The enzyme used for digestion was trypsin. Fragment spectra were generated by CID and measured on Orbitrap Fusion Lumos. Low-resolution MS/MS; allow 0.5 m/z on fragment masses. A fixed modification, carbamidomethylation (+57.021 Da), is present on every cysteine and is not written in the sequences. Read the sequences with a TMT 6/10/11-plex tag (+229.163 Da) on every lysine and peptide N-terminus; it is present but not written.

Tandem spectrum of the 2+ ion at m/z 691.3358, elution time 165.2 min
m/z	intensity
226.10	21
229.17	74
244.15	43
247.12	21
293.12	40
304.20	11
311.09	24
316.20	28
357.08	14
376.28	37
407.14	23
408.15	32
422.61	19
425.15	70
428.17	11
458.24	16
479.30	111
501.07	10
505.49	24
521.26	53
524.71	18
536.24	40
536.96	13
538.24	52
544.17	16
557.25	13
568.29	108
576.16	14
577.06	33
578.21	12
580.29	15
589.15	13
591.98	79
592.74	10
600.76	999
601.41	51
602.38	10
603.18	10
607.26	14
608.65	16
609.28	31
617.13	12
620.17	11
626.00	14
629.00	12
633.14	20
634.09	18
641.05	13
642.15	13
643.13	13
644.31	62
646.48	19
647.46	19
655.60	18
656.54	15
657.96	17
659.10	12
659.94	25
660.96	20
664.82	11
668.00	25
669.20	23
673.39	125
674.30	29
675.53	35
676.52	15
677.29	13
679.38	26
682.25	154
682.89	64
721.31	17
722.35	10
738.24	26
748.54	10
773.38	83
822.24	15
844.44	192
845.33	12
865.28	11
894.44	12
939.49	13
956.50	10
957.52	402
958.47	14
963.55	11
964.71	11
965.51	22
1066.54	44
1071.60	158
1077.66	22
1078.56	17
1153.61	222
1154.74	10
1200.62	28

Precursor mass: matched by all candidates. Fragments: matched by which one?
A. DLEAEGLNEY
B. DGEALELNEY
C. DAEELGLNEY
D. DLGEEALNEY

DLGEEALNEY, choice D. Number of matched b and y ions: 9 for A, 8 for B, 8 for C and 12 for D.

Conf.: 99%
Annotation:
ion	m/z
y2-H2O	293.12
y2	311.09
y3-H2O	407.14
y3-NH3	408.15
y3	425.15
y4-NH3	521.26
y4	538.24
y5	609.28
b4	644.31
precursor-H2O++	682.25
y6	738.24
b5	773.38
b6	844.44
b6 13C	845.33
b7	957.52
b7 13C	958.47
b8	1071.60
b9	1200.62